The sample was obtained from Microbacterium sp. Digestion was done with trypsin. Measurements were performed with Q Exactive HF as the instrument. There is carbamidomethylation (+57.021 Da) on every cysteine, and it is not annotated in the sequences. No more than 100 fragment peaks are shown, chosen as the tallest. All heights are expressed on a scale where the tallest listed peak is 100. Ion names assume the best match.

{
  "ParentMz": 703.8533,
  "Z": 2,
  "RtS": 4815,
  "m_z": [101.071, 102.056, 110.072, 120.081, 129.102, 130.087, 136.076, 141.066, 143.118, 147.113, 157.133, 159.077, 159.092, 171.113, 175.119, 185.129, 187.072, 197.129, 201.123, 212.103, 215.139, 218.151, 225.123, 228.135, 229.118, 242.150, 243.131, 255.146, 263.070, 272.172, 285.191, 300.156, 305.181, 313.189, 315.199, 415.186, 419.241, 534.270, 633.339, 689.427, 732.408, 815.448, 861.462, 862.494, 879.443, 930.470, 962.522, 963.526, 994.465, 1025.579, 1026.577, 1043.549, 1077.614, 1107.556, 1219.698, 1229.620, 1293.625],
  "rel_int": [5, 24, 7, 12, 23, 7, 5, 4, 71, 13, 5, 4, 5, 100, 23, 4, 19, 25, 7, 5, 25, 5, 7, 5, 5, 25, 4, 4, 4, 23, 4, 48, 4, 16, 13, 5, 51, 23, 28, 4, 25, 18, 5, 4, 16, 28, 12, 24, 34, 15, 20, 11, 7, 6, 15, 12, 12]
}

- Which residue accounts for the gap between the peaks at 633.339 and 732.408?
  Between the peaks lies a gap of 99.069, matching valine (V), for which the residue mass is 99.068.

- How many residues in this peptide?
  Its length is 12 residues.

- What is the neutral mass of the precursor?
  A neutral mass of 1405.692 Da follows from (m/z − 1.00728) × 2.

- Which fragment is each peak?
  175.12 (y(1) +R), 272.17 (y(2) +P), 419.24 (y(3) +F), 534.27 (y(4) +D), 633.34 (y(5) +V), 732.41 (y(6) +V), 879.44 (y(7) +M[Oxidation]), 994.47 (y(8) +D), 1107.56 (y(9) +L), 1293.63 (y(11) +GE), 171.11 (b(2) +IG), 300.16 (b(3) +E), 255.15 (y(2)-NH3), 815.45 (y(7)-CH4SO), 930.47 (y(8)-CH4SO), 1043.55 (y(9)-CH4SO), 1229.62 (y(11)-CH4SO), 143.12 (a(2)), 159.08 (int. GE-CO), 187.07 (int. GE), 201.12 (int. LD-CO), 229.12 (int. LD), 263.07 (int. DM[Oxidation]), 415.19 (int. GELD), 102.06 (Imm-E), 120.08 (Imm-F)

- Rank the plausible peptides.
  IGELDM[Oxidation]VVDFPR
Est. probability: 99%

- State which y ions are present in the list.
  y1, y2, y3, y4, y5, y6, y7, y8, y9 and y11.

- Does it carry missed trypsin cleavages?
  No, none.

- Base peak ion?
  Ion: b(2). m/z: 171.113. Corresponds to the first 2 residues (IG), charge 1+.